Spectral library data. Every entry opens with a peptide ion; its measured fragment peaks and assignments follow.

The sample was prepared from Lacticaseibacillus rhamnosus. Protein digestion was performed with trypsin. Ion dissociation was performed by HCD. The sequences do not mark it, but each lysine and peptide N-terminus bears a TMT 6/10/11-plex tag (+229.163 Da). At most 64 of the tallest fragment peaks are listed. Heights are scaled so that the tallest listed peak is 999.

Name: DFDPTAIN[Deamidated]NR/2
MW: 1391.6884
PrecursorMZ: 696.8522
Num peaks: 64
122.832 61
122.843 68
122.851 40
147.715 39
150.491 40
150.500 42
151.636 43
151.657 42
175.118 192 y1
190.338 50
190.368 51
191.894 55
191.905 48
191.918 74
191.928 75
191.948 65
228.883 110
230.170 234 intact tag
250.640 44
250.660 70
250.675 87
250.704 70
272.135 133 y2-NH3
289.162 902 y2
331.255 121
331.315 54
345.197 118 b1
376.276 41
387.161 44 y3-NH3
404.189 170 y3
418.041 40
487.248 88
487.289 86
487.347 47
491.234 50
491.292 72
491.334 145
491.412 63
516.092 45
577.162 39
607.293 999 b3
664.403 48
664.884 48
688.340 60 p-NH3++
761.266 59
761.346 67
761.420 49
761.461 49
767.579 57
767.660 126
767.749 61
767.801 61
786.409 462 y7
848.438 44 a6
876.432 166 b6
880.007 76
989.510 95 b7
1104.543 244 b8
1218.579 67 b9
1235.559 95
1325.206 71
1325.385 77
1411.518 52
1428.020 50
ID confidence: almost certain, 99%

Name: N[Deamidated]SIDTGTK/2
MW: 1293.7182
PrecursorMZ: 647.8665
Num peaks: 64
122.817 34
122.823 35
151.628 34
175.119 111
176.160 52
188.160 36
190.371 32
191.894 60
191.906 44
191.916 33
228.885 43
230.170 475 intact tag
248.181 146
250.638 59
250.656 41
273.212 79
301.206 56
322.729 42
344.156 41
345.197 693 b1
376.275 101 y1
383.203 64
413.799 72
424.182 105
427.797 331
432.228 66 b2
441.209 320
454.329 34
476.323 53
487.273 115
487.345 59
491.274 65
515.295 174
534.346 55 y3
545.312 52 b3
581.869 66
615.338 895
615.840 999
625.852 57
635.392 259 y4
638.861 129 p-H2O++
639.386 201
644.449 53
660.342 244 b4
715.379 122
743.403 50
750.417 46 y5
761.522 66
767.621 85
793.409 32
826.593 142
854.585 211
919.449 48 b7
937.472 56
950.536 482 y7
950.657 33
1065.563 120
1071.537 42
1072.542 137
1119.585 72
1120.573 35
1136.601 177
1137.601 488
1325.611 50
ID confidence: almost certain, 99%

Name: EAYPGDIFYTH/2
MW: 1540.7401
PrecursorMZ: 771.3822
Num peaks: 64
110.071 240 imm(H)
120.081 181 imm(F)
136.076 154 imm(Y)
153.859 41
156.077 616 y1
175.156 36
176.159 66
188.159 76
191.938 54
228.894 48
230.170 484 intact tag
239.114 103 y2-H2O
250.692 46
257.124 281 y2
270.108 94 int. PGD
287.191 131
359.213 44 b1
376.276 405
420.187 56 y3
422.261 107
430.251 136 b2
450.255 112
489.359 143
491.356 72
493.299 43
564.280 52
565.281 999
576.392 216
593.313 338 b3
677.439 226
748.477 204
749.409 69
761.349 51
762.418 184
766.373 53
767.741 85
794.368 179
837.410 39
862.414 559 b6
865.405 198
944.539 277
948.440 43
966.449 122
975.497 242 b7
977.562 250
1035.477 89
1053.483 151
1092.583 100
1094.576 41 a8
1122.567 190 b8
1148.560 73
1166.570 84
1184.585 52
1255.656 45
1257.639 40 a9
1285.626 58 b9
1312.677 126
1353.502 34
1365.695 36
1366.700 112
1368.675 41 b10-H2O
1383.712 421
1384.711 945
1386.683 36 b10
ID confidence: almost certain, 99%